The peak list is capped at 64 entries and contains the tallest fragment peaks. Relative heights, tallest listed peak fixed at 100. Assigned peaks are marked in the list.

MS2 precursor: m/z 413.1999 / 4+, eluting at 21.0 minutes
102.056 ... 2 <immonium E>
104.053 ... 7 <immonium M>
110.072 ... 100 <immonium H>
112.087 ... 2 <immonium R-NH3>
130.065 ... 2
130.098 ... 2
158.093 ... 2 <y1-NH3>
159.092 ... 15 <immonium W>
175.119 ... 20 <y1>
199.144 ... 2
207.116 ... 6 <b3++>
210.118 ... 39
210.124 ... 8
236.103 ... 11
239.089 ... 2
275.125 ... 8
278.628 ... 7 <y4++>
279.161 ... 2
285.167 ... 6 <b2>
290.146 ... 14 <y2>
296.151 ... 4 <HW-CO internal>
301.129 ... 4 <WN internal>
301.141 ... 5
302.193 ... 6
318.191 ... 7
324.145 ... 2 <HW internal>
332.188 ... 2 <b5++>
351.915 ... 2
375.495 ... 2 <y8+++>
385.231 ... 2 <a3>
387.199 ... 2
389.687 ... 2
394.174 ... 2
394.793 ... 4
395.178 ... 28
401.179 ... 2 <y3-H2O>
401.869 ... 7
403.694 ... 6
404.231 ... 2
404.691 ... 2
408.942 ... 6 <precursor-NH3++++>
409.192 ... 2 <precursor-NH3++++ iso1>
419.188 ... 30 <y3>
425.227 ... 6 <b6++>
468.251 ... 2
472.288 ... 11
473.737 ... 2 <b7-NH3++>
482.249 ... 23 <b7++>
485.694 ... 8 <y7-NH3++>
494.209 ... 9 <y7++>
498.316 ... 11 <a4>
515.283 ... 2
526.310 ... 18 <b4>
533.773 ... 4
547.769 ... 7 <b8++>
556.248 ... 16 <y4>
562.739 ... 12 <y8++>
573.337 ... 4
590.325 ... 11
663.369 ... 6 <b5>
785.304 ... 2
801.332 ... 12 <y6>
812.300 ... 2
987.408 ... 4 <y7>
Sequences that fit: {"RQQLHWNMHEDR": 0.99}
Modified residues: none; Molecular formula: C69H104N26O20S; Monoisotopic mass: 1648.7641 Da; Error: +3.9 ppm; Bond coverage: 10 of 11; Source protein: E3 ubiquitin-protein ligase SHPRH (SHPRH, Q149N8); Protein positions: 18-29; Taxon: Homo sapiens

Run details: Sample: Homo sapiens. Recorded for this sample: strain: U2OS; material: cells; extract: SUMO-modified peptides enriched; method: Q Exactive HF, fractionated; fraction: fraction 4. Digestion of the proteins employed trypsin. Dissociation method: HCD.